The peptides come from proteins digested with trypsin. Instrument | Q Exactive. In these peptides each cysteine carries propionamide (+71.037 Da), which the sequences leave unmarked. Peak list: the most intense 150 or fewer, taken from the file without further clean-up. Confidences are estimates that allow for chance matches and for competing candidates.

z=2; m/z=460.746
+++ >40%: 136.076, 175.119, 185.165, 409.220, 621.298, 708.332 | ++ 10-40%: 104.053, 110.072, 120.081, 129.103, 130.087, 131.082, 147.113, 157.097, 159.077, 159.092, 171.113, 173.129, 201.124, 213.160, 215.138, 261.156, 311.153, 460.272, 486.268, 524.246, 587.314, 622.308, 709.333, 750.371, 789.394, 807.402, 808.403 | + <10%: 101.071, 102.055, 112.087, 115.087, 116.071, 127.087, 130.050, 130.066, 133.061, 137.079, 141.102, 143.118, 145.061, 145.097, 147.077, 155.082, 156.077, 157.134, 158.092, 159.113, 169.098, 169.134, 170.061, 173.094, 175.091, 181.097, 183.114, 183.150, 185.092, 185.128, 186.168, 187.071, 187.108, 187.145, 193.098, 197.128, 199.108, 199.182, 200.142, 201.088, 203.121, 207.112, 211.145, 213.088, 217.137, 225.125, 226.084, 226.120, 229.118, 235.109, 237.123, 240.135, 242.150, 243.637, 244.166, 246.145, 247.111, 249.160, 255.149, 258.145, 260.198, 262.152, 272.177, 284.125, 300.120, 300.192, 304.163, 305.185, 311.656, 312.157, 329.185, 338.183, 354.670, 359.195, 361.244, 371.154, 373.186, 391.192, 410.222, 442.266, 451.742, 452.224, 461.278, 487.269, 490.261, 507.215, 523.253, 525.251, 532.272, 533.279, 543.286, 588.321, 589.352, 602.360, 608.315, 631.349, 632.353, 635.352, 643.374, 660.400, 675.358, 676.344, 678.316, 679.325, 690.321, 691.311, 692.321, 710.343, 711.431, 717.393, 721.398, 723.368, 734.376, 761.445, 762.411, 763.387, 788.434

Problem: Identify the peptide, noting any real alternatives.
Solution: LVSPDAYR, secure

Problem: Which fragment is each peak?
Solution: imm. R-NH3 112.09, imm. Y 136.08, imm. Y isotope 137.08, internal SP-CO 157.10, y1-NH3 158.09, internal DA-CO 159.08, internal VS-CO 159.11, internal VS-H2O 169.10, y1 175.12, internal SP 185.09, a2 185.17, a2 isotope 186.17, internal DA 187.07, internal VS 187.11, internal AY-CO 207.11, internal PD 213.09, b2 213.16, internal AY 235.11, internal PDA 284.13, internal SPD 300.12, b3 300.19, y5++ 311.15, y5++ isotope 311.66, y5++ 2nd isotope 312.16, y2 338.18, y6++ 354.67, internal SPDA 371.15, y3 409.22, y3 isotope 410.22, p-H2O++ 451.74, y4-NH3 507.22, y4 524.25, y4 isotope 525.25, y5 621.30, y6-H2O 690.32, y6-NH3 691.31, y6-NH3 isotope 692.32, y6 708.33, y6 isotope 709.33, y6 2nd isotope 710.34, y7-H2O 789.39, y7 807.40, y7 isotope 808.40

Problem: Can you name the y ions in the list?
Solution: y1, y2, y3, y4, y5, y6 and y7.